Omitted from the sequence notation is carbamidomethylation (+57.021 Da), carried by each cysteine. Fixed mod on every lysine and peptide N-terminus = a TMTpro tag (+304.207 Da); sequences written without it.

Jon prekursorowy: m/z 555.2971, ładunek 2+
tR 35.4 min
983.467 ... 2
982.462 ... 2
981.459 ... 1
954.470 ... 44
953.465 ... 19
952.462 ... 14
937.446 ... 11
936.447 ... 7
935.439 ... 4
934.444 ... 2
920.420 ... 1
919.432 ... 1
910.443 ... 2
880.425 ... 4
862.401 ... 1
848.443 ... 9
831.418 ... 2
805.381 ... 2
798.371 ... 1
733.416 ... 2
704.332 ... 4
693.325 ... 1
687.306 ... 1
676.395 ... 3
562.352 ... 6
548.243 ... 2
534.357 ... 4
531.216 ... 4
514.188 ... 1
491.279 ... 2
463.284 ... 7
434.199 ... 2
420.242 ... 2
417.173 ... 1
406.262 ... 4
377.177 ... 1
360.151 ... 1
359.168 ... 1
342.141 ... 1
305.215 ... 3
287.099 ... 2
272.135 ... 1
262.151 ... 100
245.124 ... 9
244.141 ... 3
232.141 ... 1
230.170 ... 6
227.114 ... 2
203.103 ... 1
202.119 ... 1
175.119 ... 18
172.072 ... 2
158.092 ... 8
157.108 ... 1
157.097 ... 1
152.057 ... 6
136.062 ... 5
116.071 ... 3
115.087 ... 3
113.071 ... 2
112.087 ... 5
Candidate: TGVNGDSR, firm
Elemental formula: C38[13C]7H77N13[15N]2O17; Precursor error: -0.1 ppm; Intensity explained: 57%; Protein match: Ribosyldihydronicotinamide dehydrogenase [quinone] (NQO2, P16083); Taxon: Homo sapiens; Measured neutral mass: 1108.580 Da; Stretches of unproven order: none
Peak labels: 175.119 y1 +R | 262.151 y2 +S | 377.177 y3 +D | 434.199 y4 +G | 548.243 y5 +N | 704.332 y7 +GV | 406.262 b1 +T | 463.284 b2 +G | 562.352 b3 +V | 676.395 b4 +N | 733.416 b5 +G | 848.443 b6 +D | 157.108 y1-H2O | 158.092 y1-NH3 | 244.141 y2-H2O | 245.124 y2-NH3 | 359.168 y3-H2O | 360.151 y3-NH3 | 417.173 y4-NH3 | 531.216 y5-NH3 | 687.306 y7-NH3 | 831.418 b6-NH3 | 534.357 a3 | 157.097 int. GV | 172.072 int. NG | 287.099 int. NGD | 112.087 Imm-R-NH3 | 305.215 cleaved tag

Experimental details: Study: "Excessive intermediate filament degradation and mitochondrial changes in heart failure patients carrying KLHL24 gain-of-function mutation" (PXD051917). The sample was prepared from Homo sapiens. The protease used was trypsin. Spectra were acquired by HCD fragmentation; the instrument was Orbitrap Exploris 480.